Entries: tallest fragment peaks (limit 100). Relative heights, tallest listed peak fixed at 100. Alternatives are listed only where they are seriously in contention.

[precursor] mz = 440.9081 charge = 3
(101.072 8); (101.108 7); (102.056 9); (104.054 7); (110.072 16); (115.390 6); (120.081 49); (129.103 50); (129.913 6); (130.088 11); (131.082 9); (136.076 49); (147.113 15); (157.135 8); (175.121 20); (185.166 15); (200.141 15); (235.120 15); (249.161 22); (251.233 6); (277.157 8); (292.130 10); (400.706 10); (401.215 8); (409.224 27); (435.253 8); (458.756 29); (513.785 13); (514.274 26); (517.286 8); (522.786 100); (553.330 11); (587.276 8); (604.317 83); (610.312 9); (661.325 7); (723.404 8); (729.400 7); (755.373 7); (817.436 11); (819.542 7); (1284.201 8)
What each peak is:
175.121  y1 +R
401.215  y3 +PE
817.436  y6 +PYR
409.224  y6++
458.756  y7++ +V
522.786  y8++ +Q
604.317  y9++ +Y
277.157  b2 +LY
400.706  y6-NH3++
513.785  y8-H2O++
514.274  y8-NH3++
249.161  a2
292.130  int. YQ
101.072  imm. Q
102.056  imm. E
136.076  imm. Y
Candidates:
#1 LYQVPYRPER 0.99
Elemental formula: C61H93N17O16; Matched intensity: 57%; Protein match: Uncharacterized protein (DEACI_0220, A0A8S0W588); Position in protein: 40-49; Protein's organism: Acididesulfobacillus acetoxydans; Measured neutral mass: 1319.702 Da; Residues whose order the peaks leave open: P5-R7, P8-E9

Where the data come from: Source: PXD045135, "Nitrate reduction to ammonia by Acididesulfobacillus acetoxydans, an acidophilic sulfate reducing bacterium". Sampled organism(s): Acididesulfobacillus acetoxydans. Protease for the digest: trypsin. MS/MS on Orbitrap Exploris 480, fragmentation by HCD.